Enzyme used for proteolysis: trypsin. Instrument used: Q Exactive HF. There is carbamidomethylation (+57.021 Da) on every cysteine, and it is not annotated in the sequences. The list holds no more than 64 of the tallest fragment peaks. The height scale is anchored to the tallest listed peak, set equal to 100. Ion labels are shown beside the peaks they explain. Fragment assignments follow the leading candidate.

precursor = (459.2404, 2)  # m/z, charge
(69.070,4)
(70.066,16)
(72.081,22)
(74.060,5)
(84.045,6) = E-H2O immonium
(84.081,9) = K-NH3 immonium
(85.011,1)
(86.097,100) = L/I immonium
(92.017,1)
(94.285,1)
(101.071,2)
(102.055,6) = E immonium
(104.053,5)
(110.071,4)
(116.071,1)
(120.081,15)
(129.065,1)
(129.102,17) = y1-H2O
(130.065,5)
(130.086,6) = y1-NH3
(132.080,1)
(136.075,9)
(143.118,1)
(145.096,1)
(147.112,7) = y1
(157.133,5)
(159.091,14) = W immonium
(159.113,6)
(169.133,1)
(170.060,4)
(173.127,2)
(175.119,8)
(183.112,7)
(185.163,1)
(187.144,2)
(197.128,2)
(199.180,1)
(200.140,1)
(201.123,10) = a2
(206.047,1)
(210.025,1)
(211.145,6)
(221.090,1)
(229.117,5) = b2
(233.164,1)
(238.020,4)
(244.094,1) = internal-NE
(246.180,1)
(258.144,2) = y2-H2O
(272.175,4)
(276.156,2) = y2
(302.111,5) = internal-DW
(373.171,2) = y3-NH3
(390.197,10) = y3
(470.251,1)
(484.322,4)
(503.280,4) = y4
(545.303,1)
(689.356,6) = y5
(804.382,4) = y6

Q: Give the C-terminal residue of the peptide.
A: Lysine [K].

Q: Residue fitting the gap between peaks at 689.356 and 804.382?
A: Gap: 115.026 | Match: aspartate (D) | Residue mass: 115.027

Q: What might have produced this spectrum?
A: IDWINEK
Confidence in the match: 99%

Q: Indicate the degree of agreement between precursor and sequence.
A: Theoretical m/z 459.2400; mass error +0.9 ppm.